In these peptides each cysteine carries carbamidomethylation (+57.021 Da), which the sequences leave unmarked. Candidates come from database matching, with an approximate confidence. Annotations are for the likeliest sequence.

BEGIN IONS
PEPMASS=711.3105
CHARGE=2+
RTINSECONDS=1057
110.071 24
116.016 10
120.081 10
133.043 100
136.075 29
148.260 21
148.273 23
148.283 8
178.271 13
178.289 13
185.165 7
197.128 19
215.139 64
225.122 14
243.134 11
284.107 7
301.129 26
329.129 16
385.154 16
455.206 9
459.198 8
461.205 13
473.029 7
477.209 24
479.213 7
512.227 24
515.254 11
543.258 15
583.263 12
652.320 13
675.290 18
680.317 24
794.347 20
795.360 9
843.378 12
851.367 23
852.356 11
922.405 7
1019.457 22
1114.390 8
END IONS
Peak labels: 110.071 Imm-H | 133.043 Imm-C(cam) | 136.075 Imm-Y | 215.139 a2 | 225.122 b2-H2O | 243.134 b2 | 329.129 internal CPA | 385.154 b3-H2O | 455.206 internal PGYH | 459.198 y4-H2O | 477.209 y4 | 543.258 internal PAGPGY | 794.347 y7 | 851.367 y8 | 922.405 y9 | 1019.457 y10
Top hit: EICPAGPGYHYSA
Chance of being right: 99%
Mods: only the fixed ones | Calculated mass: 1420.6082 Da | Mass error: -1.2 ppm | Explained intensity: 55% | From protein: Latent-transforming growth factor beta-binding protein 4 (LTBP4, Q8N2S1) | Position in protein: 457-469 | Taxon: Homo sapiens | Neutral mass: 1420.606 Da | Specificity: one end was not made by the enzyme

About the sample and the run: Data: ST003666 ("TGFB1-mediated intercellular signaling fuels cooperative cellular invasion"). In terms of species, the sample is from Homo sapiens. The study asks how leader and follower cell subpopulations, isolated from a collectively invading cancer cell population by image-guided selection (SaGA), communicate during cooperative invasion. Conditioned media from the two subpopulations were compared by label-free proteomics to define differences in their secreted proteins. Conditions of this sample: material: conditioned medium; strain: follower subpopulation. Protein cleavage by trypsin. MS2 spectra: HCD, acquired on Thermo Orbitrap Fusion Lumos Tribrid.